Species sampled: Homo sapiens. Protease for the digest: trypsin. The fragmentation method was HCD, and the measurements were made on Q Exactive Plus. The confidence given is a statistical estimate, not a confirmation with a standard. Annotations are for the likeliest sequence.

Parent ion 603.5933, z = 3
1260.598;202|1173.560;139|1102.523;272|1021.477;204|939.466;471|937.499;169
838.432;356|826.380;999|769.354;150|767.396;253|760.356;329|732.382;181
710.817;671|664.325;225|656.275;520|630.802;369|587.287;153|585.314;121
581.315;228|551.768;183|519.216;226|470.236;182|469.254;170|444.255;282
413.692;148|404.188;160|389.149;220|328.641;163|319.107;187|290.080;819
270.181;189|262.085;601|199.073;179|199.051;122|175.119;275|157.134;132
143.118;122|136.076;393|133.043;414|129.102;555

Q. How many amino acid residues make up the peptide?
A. Residues: 15.

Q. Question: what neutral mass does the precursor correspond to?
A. Evaluating 3 × (m/z − 1.00728) gives 1807.758 Da.

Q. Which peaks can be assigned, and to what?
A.
| m/z | ion |
|---|---|
| 175.119 | y(1) |
| 404.188 | y(3) |
| 519.216 | y(4) |
| 656.275 | y(5) |
| 328.641 | y(5)^2 |
| 769.354 | y(6) |
| 826.380 | y(7) |
| 413.692 | y(7)^2 |
| 939.466 | y(8) |
| 470.236 | y(8)^2 |
| 1102.523 | y(9) |
| 551.768 | y(9)^2 |
| 1173.560 | y(10) |
| 587.287 | y(10)^2 |
| 1260.598 | y(11) |
| 630.802 | y(11)^2 |
| 710.817 | y(12)^2 |
| 760.356 | y(13)^2 |
| 290.080 | b(2) |
| 389.149 | b(3) |
| 133.043 | a(1) |
| 262.085 | a(2) |
| 319.107 | internal-C[Carbamidomethyl]SA |
| 136.076 | immonium Y |

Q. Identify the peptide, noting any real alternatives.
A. C[Carbamidomethyl]EVC[Carbamidomethyl]SAYLGLHDNDR
Confidence: confident, 99%